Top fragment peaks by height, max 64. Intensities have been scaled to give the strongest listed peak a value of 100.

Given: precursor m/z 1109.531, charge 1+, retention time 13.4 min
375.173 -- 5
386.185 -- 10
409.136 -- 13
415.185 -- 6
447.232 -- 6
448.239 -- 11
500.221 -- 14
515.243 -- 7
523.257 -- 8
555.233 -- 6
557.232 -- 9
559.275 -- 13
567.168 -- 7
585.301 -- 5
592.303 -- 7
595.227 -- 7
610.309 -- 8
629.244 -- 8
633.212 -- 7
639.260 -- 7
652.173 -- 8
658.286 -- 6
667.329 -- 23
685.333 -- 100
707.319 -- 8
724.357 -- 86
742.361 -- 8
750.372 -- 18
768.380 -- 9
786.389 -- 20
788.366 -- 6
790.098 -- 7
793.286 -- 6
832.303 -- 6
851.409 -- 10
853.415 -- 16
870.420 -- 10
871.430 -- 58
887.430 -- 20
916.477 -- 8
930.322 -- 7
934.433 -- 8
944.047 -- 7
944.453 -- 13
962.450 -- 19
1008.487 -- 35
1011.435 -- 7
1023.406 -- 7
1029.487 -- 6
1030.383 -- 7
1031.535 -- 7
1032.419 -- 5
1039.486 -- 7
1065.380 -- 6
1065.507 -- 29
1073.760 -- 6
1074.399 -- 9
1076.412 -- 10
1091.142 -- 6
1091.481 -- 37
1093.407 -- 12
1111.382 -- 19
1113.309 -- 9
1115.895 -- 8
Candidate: THFGGGKTTGF, 99%
PTMs: none
Monoisotopic mass: 1108.5302 Da
Explained intensity: 55%
Cleavages seen: 10 of 10
Protein's organism: Homo sapiens
Precursor neutral mass: 1108.524 Da
Fragment matches: 610.31 = y(6), 667.33 = y(7), 724.36 = y(8), 871.43 = y(9), 1008.49 = y(10), 386.19 = b(3), 500.22 = b(5), 557.23 = b(6), 685.33 = b(7), 786.39 = b(8), 887.43 = b(9), 944.45 = b(10), 592.30 = y(6)-H2O, 707.32 = y(8)-NH3, 853.42 = y(9)-H2O, 768.38 = b(8)-H2O, 870.42 = b(9)-NH3, 1091.48 = precursor-H2O

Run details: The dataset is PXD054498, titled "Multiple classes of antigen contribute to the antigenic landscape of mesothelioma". The sample analysed here came from Homo sapiens. The study maps the HLA class I immunopeptidome of mesothelioma to find candidate vaccine antigens such as cancer-testis antigens, endogenous retrovirus peptides and modified peptides. This deposit holds four pleural effusion cell samples, one per patient with epithelioid mesothelioma, each analysed once; there is no control group. The sample: material: pleural effusion cells; clinical group: epithelioid malignant pleural mesothelioma; extract: HLA class I peptides (W6/32 immunoprecipitation). Measurement was carried out with no protease digestion. The mass spectrometer was Bruker Daltonics timsTOF series.